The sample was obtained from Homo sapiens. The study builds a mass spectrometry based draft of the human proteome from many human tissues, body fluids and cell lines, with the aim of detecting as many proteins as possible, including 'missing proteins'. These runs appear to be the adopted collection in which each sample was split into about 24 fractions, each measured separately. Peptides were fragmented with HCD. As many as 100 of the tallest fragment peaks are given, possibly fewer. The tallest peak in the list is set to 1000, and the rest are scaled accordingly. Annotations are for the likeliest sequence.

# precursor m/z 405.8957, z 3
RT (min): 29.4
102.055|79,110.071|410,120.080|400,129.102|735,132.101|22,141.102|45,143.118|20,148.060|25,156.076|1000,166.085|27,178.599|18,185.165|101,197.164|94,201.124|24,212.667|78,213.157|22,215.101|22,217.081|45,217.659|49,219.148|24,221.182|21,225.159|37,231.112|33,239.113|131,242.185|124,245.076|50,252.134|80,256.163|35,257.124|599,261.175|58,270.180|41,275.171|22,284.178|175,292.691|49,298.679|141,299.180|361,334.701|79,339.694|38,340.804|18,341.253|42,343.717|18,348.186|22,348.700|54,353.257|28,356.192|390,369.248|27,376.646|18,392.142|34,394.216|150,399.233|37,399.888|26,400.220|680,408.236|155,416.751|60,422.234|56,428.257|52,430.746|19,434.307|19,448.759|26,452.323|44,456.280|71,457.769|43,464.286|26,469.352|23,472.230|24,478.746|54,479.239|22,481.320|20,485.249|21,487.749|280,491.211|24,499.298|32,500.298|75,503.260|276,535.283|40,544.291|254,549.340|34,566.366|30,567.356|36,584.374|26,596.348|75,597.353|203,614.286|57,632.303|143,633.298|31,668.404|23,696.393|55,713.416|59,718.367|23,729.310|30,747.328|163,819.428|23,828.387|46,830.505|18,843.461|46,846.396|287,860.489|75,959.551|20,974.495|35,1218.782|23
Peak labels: 102.055: Imm-E; 110.071: Imm-H; 120.080: Imm-F; 156.076: y1; 178.599: y3++; 201.124: internal VT; 215.101: internal VD; 217.081: internal DE-CO; 225.159: b2-NH3; 239.113: y2-H2O; 242.185: b2; 245.076: internal DE; 252.134: y4++; 257.124: y2; 284.178: b5-NH3++; 292.691: b5++; 341.253: internal IKV; 348.700: b6-NH3++; 353.257: b3-NH3; 356.192: y3; 392.142: internal DEF; 399.888: precursor-H2O+++; 400.220: precursor-NH3+++; 422.234: b7-NH3++; 430.746: b7++; 452.323: b4-NH3; 456.280: internal IKVD; 469.352: b4; 478.746: y8-H2O++; 479.239: y8-NH3++; 485.249: y4-H2O; 487.749: y8++; 491.211: internal VDEF; 503.260: y4; 535.283: y9-H2O++; 544.291: y9++; 566.366: b5-H2O; 584.374: b5; 614.286: y5-H2O; 632.303: y5; 696.393: b6-NH3; 713.416: b6; 747.328: y6; 828.387: y7-H2O; 843.461: b7-NH3; 846.396: y7; 860.489: b7; 959.551: b8; 974.495: y8
Proposed sequence: KIKVDEFVTH
Estimated probability: 0.99
Close rivals: nothing close
Formula: C56H90N14O16
Intensity explained: 66%
Cleavages seen: 9 of 9
Source protein: Alcohol dehydrogenase class-3 (ADH5, P11766)
Location: 339-348
Measured neutral mass: 1214.665 Da
Order not fixed by the main ion series: none